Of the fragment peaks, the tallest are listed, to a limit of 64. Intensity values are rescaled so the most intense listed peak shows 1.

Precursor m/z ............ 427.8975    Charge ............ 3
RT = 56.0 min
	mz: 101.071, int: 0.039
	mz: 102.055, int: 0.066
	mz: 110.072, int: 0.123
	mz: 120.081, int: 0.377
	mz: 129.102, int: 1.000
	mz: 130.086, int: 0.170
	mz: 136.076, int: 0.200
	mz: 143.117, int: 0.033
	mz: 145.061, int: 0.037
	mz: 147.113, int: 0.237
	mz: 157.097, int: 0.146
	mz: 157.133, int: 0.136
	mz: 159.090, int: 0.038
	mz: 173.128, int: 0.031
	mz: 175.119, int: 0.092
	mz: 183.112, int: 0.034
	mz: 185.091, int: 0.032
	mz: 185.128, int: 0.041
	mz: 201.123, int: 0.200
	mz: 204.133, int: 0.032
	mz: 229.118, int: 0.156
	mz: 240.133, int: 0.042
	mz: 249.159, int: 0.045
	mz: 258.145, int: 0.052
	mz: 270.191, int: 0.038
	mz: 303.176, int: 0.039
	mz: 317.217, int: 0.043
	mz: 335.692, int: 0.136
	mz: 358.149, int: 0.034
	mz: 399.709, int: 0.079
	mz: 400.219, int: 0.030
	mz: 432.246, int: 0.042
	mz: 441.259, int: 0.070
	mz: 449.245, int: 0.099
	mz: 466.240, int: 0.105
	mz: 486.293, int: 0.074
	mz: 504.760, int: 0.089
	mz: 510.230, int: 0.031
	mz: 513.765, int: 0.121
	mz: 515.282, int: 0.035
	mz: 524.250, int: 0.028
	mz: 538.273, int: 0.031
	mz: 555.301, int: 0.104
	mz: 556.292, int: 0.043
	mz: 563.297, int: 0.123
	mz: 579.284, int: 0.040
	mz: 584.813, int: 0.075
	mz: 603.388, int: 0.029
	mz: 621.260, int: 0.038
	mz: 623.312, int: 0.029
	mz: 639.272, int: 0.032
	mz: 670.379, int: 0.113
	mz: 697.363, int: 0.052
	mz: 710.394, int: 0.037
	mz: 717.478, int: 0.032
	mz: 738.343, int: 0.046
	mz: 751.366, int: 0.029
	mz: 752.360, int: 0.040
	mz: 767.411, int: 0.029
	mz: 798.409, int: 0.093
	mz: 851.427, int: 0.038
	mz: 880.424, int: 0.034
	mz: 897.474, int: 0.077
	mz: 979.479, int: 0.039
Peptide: GVVEVTH[+57.0215]DLQK
Confidence: about even
Other possibilities: GVVEVTHD[+57.0215]LQK (less likely)
Too few site-determining ions to place the modification firmly.
Measured neutral mass: 1280.671 Da
Labelled peaks under the best match:
mz,ion
129.102,a2
147.113,y1
201.123,internal-VT
130.086,y1-NH3
229.118,internal-VE
157.097,b2
110.072,immonium H
563.297,y9²⁺
513.765,y8²⁺
449.245,y7²⁺
798.409,y6
504.760,y8-H2O²⁺
399.709,y6²⁺
897.474,y7
102.055,immonium E
697.363,y5
258.145,y2-NH3
101.071,immonium Q
183.112,internal-VT-H2O
173.128,internal-VT-CO
510.230,internal-VTH[+57.0215]D
524.250,internal-EVTH[+57.0215]

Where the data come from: Organism(s): Mus musculus. Sample conditions: genotype: wild type; material: bladder; extract: integral membrane fraction (carbonate-extracted); time: adult. Proteolysis was carried out with trypsin.